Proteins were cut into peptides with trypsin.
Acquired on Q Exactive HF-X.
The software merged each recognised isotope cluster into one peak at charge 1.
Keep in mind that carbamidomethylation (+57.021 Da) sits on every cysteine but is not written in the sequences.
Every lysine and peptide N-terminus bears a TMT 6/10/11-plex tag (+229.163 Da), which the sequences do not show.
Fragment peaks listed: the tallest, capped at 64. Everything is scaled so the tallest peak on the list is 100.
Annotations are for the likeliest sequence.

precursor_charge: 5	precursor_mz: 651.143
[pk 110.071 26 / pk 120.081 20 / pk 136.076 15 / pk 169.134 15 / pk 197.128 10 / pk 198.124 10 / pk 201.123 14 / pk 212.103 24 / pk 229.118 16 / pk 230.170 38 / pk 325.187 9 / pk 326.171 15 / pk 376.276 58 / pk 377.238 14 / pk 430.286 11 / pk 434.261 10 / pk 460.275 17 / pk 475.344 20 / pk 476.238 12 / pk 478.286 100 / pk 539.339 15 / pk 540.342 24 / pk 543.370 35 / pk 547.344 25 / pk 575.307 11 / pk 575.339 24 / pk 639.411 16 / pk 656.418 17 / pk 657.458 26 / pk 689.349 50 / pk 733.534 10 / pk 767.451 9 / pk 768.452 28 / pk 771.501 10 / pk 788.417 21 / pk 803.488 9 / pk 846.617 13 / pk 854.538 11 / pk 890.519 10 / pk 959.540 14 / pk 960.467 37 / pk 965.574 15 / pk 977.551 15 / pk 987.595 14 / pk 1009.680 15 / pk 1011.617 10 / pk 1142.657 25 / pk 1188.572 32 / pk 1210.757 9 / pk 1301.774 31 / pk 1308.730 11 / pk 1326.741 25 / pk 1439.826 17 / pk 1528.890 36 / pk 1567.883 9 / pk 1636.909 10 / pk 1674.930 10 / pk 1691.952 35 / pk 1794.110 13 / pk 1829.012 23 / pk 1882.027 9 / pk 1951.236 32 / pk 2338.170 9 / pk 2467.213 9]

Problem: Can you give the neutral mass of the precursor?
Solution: Evaluating 5 × (m/z − 1.00728) gives 3250.679 Da.

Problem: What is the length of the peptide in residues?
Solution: 21 residues.

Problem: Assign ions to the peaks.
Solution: y1 at 376.28 | y2 at 733.53 | y3 at 846.62 | y4 at 1009.68 | y6 at 1210.76 | y9 at 1528.89 | y10 at 1691.95 | y11 at 1829.01 | y15 at 2338.17 | y16 at 2467.21 | b1 at 377.24 | b2 at 478.29 | b3 at 575.34 | y10-NH3 at 1674.93 | b2-H2O at 460.28 | a3 at 547.34 | Imm-H at 110.07 | Imm-F at 120.08 | Imm-Y at 136.08 | tag ion at 230.17

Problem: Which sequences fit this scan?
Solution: FTPPLEDSCFHYGFNSNYLKK (99%)

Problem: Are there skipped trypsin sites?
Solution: Yes: after K20 (1 in all).